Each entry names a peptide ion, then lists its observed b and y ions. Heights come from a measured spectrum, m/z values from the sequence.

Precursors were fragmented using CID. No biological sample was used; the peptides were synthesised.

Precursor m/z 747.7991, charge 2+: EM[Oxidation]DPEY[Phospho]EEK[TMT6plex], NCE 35
mz 277.085 | abundance 0.020 | id b2+;
mz 376.276 | abundance 0.610 | id y1+;
mz 392.112 | abundance 0.060 | id b3+;
mz 489.165 | abundance 0.040 | id b4+;
mz 503.720 | abundance 0.020 | id y5++;
mz 505.318 | abundance 0.420 | id y2+;
mz 552.247 | abundance 1.000 | id y6++;
mz 609.760 | abundance 0.480 | id y7++;
mz 618.208 | abundance 0.060 | id b5+;
mz 634.361 | abundance 0.940 | id y3+;
mz 683.278 | abundance 0.080 | id y8++;
mz 861.237 | abundance 0.060 | id b6+;
mz 877.391 | abundance 0.360 | id y4+;
mz 990.280 | abundance 0.040 | id b7+;
mz 1006.433 | abundance 0.020 | id y5+;
mz 1103.486 | abundance 0.320 | id y6+;
mz 1119.322 | abundance 0.050 | id b8+;
mz 1218.513 | abundance 0.110 | id y7+

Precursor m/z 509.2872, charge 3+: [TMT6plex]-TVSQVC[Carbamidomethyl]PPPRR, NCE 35
mz 175.119 | abundance 0.293 | id y1+;
mz 214.640 | abundance 0.024 | id y3++;
mz 263.166 | abundance 0.146 | id y4++;
mz 311.693 | abundance 0.756 | id y5++;
mz 331.218 | abundance 0.098 | id b1+;
mz 391.708 | abundance 0.244 | id y6++;
mz 428.273 | abundance 0.171 | id y3+;
mz 430.286 | abundance 0.268 | id b2+;
mz 441.242 | abundance 0.146 | id y7++;
mz 505.272 | abundance 0.049 | id y8++;
mz 517.318 | abundance 0.098 | id b3+;
mz 525.326 | abundance 0.293 | id y4+;
mz 548.788 | abundance 0.146 | id y9++;
mz 598.322 | abundance 0.195 | id y10++;
mz 622.378 | abundance 0.927 | id y5+;
mz 645.377 | abundance 0.902 | id b4+;
mz 676.371 | abundance 1.000 | id b10++;
mz 744.445 | abundance 0.756 | id b5+;
mz 782.409 | abundance 0.122 | id y6+;
mz 904.476 | abundance 0.293 | id b6+

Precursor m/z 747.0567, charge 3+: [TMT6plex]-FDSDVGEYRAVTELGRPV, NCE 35
mz 377.239 | abundance 0.020 | id b1+;
mz 428.262 | abundance 0.020 | id y4+;
mz 492.266 | abundance 0.140 | id b2+;
mz 541.346 | abundance 0.120 | id y5+;
mz 579.298 | abundance 0.020 | id b3+;
mz 630.857 | abundance 0.690 | id y11++;
mz 649.814 | abundance 0.060 | id b9++;
mz 670.388 | abundance 0.040 | id y6+;
mz 685.333 | abundance 0.020 | id b10++;
mz 694.325 | abundance 0.570 | id b4+;
mz 695.378 | abundance 0.150 | id y12++;
mz 723.889 | abundance 0.100 | id y13++;
mz 734.867 | abundance 0.020 | id b11++;
mz 771.436 | abundance 0.070 | id y7+;
mz 773.423 | abundance 1.000 | id y14++;
mz 785.391 | abundance 0.020 | id b12++;
mz 793.393 | abundance 0.050 | id b5+;
mz 830.936 | abundance 0.020 | id y15++;
mz 850.414 | abundance 0.290 | id b6+;
mz 870.504 | abundance 0.040 | id y8+;
mz 874.452 | abundance 0.250 | id y16++;
mz 906.454 | abundance 0.060 | id b14++;
mz 931.966 | abundance 0.040 | id y17++;
mz 934.965 | abundance 0.090 | id b15++;
mz 941.541 | abundance 0.080 | id y9+;
mz 979.457 | abundance 0.280 | id b7+;
mz 1013.016 | abundance 0.010 | id b16++;
mz 1142.520 | abundance 0.010 | id b8+